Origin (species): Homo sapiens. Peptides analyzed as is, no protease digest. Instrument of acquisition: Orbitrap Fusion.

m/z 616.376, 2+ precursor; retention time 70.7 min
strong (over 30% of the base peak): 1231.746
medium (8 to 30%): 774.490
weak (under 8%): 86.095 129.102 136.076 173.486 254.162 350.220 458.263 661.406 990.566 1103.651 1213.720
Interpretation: KLTDPRLLYI
Confidence: very likely
Close rivals: n/a
Chemical formula: C58H98N14O15; Monoisotopic mass: 1230.7336 Da; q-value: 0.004; Stretches of unproven order: T3-D4, P5-I10
Fragment ions: 1231.75 parent, 774.49 y6, 1103.65 y9, 990.57 y8, 458.26 b4, 136.08 Imm-Y, 86.10 Imm-L/I